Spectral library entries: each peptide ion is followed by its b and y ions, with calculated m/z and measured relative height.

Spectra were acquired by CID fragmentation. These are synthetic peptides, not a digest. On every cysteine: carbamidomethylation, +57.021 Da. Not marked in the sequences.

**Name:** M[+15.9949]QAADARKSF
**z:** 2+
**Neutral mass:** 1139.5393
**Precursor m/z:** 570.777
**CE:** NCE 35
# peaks
253.118 : 9 = y2
276.101 : 40 = b2
347.138 : 36 = b3
381.213 : 15 = y3
418.175 : 8 = b4
433.230 : 5 = y8++
444.721 : 42 = b8++
488.237 : 85 = b9++
497.259 : 63 = y9++
533.202 : 66 = b5
537.314 : 34 = y4
604.240 : 3 = b6
608.352 : 100 = y5
723.378 : 52 = y6
760.341 : 13 = b7
794.416 : 68 = y7
865.453 : 86 = y8
888.436 : 16 = b8
975.468 : 4 = b9
993.511 : 5 = y9

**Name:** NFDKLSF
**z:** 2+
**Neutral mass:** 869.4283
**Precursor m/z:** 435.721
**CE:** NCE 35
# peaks
166.086 : 15 = y1
253.118 : 10 = y2
262.119 : 33 = b2
353.182 : 2 = b6++
366.202 : 2 = y3
377.146 : 5 = b3
378.700 : 13 = y6++
494.297 : 6 = y4
505.241 : 2 = b4
609.324 : 100 = y5
618.325 : 6 = b5
705.357 : 16 = b6
756.393 : 5 = y6

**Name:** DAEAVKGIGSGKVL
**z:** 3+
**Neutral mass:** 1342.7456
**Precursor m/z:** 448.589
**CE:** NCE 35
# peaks
187.071 : 23 = b2
252.163 : 4 = y5++
280.674 : 14 = y6++
307.661 : 1 = b6++
316.114 : 14 = b3
336.172 : 2 = b7++
365.727 : 3 = y8++
387.151 : 15 = b4
392.714 : 13 = b8++
416.287 : 10 = y4
421.224 : 6 = b9++
429.774 : 16 = y9++
464.740 : 3 = b10++
479.308 : 28 = y10++
486.219 : 9 = b5
503.319 : 6 = y5
514.827 : 76 = y11++
557.299 : 1 = b12++
560.340 : 30 = y6
579.348 : 100 = y12++
606.833 : 6 = b13++
614.314 : 5 = b6
671.336 : 11 = b7
730.446 : 2 = y8
784.420 : 7 = b8
841.441 : 1 = b9

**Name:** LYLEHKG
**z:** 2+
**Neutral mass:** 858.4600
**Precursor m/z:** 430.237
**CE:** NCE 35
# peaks
204.134 : 5 = y2
277.155 : 35 = b2
292.164 : 4 = y5++
341.193 : 15 = y3
373.695 : 16 = y6++
390.239 : 4 = b3
392.721 : 6 = b6++
470.236 : 14 = y4
519.281 : 3 = b4
583.320 : 100 = y5
656.340 : 4 = b5
746.383 : 14 = y6

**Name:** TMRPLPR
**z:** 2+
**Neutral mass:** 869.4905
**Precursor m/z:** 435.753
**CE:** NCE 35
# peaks
175.119 : 22 = y1
233.095 : 9 = b2
241.658 : 1 = y4++
272.172 : 14 = y2
300.170 : 1 = b5++
319.708 : 42 = y5++
348.697 : 4 = b6++
385.256 : 21 = y3
389.197 : 32 = b3
482.309 : 100 = y4
486.249 : 3 = b4
599.333 : 37 = b5
638.410 : 12 = y5
696.386 : 17 = b6

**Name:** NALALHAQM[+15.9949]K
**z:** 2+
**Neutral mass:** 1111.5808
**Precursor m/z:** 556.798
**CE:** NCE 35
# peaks
186.087 : 12 = b2
294.148 : 10 = y2
299.171 : 55 = b3
315.655 : 2 = y5++
370.208 : 39 = b4
372.197 : 6 = y6++
407.716 : 10 = y7++
410.227 : 2 = b8++
422.207 : 9 = y3
464.258 : 78 = y8++
483.293 : 13 = b5
493.244 : 44 = y4
499.776 : 26 = y9++
620.352 : 29 = b6
630.303 : 85 = y5
691.389 : 25 = b7
743.387 : 68 = y6
814.424 : 100 = y7
819.447 : 19 = b8
927.508 : 23 = y8
966.483 : 17 = b9